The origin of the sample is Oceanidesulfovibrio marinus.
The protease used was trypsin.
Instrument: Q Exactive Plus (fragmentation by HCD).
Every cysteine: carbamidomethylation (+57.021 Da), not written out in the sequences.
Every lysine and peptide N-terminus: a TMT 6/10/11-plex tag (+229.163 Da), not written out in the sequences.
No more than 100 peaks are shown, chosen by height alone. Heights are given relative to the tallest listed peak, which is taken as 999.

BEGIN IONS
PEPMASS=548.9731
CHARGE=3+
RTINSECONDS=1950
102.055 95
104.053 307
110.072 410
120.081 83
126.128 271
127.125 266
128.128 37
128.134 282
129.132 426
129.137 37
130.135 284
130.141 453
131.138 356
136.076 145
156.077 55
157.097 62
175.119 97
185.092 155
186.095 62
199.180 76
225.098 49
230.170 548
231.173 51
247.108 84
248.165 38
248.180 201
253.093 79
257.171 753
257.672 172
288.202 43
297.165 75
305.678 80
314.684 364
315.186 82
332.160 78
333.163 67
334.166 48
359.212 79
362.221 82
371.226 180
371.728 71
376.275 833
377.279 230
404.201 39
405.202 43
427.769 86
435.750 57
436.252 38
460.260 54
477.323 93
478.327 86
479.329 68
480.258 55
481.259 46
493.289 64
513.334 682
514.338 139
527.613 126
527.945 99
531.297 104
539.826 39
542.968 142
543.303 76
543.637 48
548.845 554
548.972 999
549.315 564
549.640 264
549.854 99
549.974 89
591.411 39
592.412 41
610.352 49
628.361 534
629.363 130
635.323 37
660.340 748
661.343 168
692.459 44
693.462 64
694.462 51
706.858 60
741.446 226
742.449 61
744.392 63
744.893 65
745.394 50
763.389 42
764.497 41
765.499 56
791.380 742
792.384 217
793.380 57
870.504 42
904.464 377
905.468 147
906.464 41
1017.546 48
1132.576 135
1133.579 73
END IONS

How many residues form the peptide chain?
Residues: 10.

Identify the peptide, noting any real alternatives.
ETAEMLLN(deam)HK, probability 99%

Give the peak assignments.
E immonium (102.055) | M immonium (104.053) | H immonium (110.072) | reporter ion (126.128) | reporter ion (127.125) | reporter ion (128.128) | reporter ion (128.134) | reporter ion (129.132) | reporter ion (129.137) | reporter ion (130.135) | reporter ion (130.141) | reporter ion (131.138) | int(N(deam)H-CO) (225.098) | tag ion (230.170) | tag ion isotope (231.173) | int(N(deam)H) (253.093) | y2++ (257.171) | y2++ isotope (257.672) | y3++ (314.684) | y3++ isotope (315.186) | b1 (359.212) | y4++ (371.226) | y4++ isotope (371.728) | y1 (376.275) | y1 isotope (377.279) | y5++ (427.769) | b2 (460.260) | y6++ (493.289) | y2 (513.334) | y2 isotope (514.338) | b3 (531.297) | precursor-H2O+++ (542.968) | precursor-H2O+++ isotope (543.303) | precursor-H2O+++ 2nd isotope (543.637) | precursor+++ (548.972) | y3-H2O (610.352) | y3 (628.361) | y3 isotope (629.363) | b9++ (635.323) | b4 (660.340) | b4 isotope (661.343) | y4 (741.446) | y4 isotope (742.449) | a5 (763.389) | b5 (791.380) | b5 isotope (792.384) | b5 2nd isotope (793.380) | b6 (904.464) | b6 isotope (905.468) | b6 2nd isotope (906.464) | b7 (1017.546) | b8 (1132.576) | b8 isotope (1133.579)

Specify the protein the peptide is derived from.
CBS domain-containing protein (DQK91_06925, A0A6P1ZLU2), residues 98 to 107.